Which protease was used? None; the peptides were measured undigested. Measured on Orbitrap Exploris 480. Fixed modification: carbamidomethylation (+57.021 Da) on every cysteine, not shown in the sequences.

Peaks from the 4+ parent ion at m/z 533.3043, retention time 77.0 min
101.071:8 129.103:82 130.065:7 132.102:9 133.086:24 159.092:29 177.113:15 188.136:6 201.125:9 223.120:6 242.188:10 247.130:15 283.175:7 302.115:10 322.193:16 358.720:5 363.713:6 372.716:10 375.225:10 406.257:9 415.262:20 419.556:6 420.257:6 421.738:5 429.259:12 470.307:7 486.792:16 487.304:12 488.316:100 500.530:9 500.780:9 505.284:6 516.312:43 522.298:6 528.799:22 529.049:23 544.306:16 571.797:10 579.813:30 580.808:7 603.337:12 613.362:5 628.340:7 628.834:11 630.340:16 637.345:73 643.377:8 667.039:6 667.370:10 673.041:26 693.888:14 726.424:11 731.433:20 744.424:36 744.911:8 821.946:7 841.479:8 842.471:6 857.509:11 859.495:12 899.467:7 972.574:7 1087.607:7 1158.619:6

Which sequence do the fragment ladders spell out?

Since the precursor at m/z 533.3043 has charge 4+, its neutral mass is 2129.188 Da.

The y ions, taken from the C-terminus, build up from water plus a proton (19.018):
y1 132.102: +113.084 = L/I
y2 247.130: +115.028 = D
y3 375.225: +128.095 = K
y4 488.316: +113.091 = L/I
y5 603.337: +115.021 = D
y6 731.433: +128.096 = K
y7 859.495: +128.062 = Q
y8 972.574: +113.079 = L/I
y9 1087.607: +115.033 = D
The last y ion falls 1042.59 short of MH+, which corresponds to a stretch that the mass alone does not identify

Stepping through the b ions from the N-terminus, beginning from a proton (1.007):
b2 242.188: +241.181 = a gap that fits K + L/I (order open)
b 643.377: +401.189 = a stretch that the mass alone does not identify
b 744.424: +101.047 = T
b 857.509: +113.085 = L/I
b 1158.619: +301.110 = a gap that fits D + W (order open)

Between the cleavages of b 857.509 and y 1087.607, by the precursor mass: 186.09 = W

Partial sequence: [gap 241.181][gap 401.189]TLWDLQKDLKDL. Any L could be I.

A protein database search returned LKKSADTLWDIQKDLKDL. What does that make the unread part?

LK accounts for the 241.181 gap (calc. 241.179).
KSAD accounts for the 401.189 gap (calc. 401.191).
Peptide mass: 2129.173 Da (calculated).

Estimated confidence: very high, 99%
Interpreted peaks:
mz,ion
488.32,y(4)
637.35,y(10)^2
744.42,b(7)
579.81,b(10)^2
159.09,imm(W)
673.04,y(17)^3
529.05,p-17^4
528.80,p-18^4
731.43,y(6)
544.31,y(9)^2
322.19,b(6)^2
630.34,y(16)^3
486.79,y(8)^2
247.13,y(2)
693.89,y(11)^2
603.34,y(5)
429.26,b(8)^2
859.50,y(7)
726.42,b(7)-18
857.51,b(8)
628.83,y(10)-17^2
372.72,b(7)^2
242.19,b(2)
375.23,y(3)
667.37,b(17)^3 isotope
302.12,int(WD)
132.10,y(1)
643.38,b(6)
101.07,imm(Q)
841.48,y(7)-18
972.57,y(8)
1087.61,y(9)
628.34,y(10)-18^2
821.95,b(14)^2
363.71,b(7)-18^2
842.47,y(7)-17
667.04,b(17)^3
420.26,b(8)-18^2
1158.62,b(10)
522.30,b(9)^2
421.74,y(7)-17^2